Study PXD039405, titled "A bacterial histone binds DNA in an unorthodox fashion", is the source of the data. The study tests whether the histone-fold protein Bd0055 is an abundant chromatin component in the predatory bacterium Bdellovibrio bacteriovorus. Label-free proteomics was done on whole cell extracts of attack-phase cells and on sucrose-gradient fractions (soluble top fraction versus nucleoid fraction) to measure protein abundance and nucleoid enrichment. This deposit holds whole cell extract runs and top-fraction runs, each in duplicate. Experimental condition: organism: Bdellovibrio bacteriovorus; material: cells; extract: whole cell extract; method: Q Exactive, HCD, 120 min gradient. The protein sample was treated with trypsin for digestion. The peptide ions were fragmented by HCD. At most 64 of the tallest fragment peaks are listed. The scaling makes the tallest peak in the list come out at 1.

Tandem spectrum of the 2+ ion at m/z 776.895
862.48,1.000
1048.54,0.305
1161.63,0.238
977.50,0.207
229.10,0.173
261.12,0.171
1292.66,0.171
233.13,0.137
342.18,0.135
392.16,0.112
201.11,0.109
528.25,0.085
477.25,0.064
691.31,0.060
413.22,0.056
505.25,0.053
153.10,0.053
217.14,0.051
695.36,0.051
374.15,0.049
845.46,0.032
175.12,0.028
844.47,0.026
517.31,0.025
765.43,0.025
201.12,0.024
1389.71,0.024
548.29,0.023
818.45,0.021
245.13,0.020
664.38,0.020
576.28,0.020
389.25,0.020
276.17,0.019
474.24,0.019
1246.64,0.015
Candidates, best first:
  YPMLADPTFQLTR | 99%
Modifications: none
Formula: C71H109N17O20S
Calculated mass: 1551.7755 Da
Share of listed intensity explained: 97%
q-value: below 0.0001
Precursor neutral mass: 1551.775 Da
Stretches of unproven order: none
Fragment ions:
862.48,1.000 y7
1048.54,0.305 y9
1161.63,0.238 y10
977.50,0.207 y8
229.10,0.173 internal PM
261.12,0.171 b2
1292.66,0.171 y11
233.13,0.137 a2
342.18,0.135 internal PML
392.16,0.112 b3
201.11,0.109 internal PM-CO
528.25,0.085 internal PMLAD
477.25,0.064 a4
691.31,0.060 b6
413.22,0.056 internal PMLA
505.25,0.053 b4
153.10,0.053 ?
217.14,0.051 internal ML-CO
695.36,0.051 y12(2+)
374.15,0.049 b3-H2O
845.46,0.032 y7-NH3
175.12,0.028 y1
844.47,0.026 y7-H2O
517.31,0.025 y4
765.43,0.025 y6
201.12,0.024 ?
1389.71,0.024 y12
548.29,0.023 a5
818.45,0.021 ?
245.13,0.020 internal ML
664.38,0.020 y5
576.28,0.020 b5
389.25,0.020 y3
276.17,0.019 y2
474.24,0.019 internal PTFQ
1246.64,0.015 ?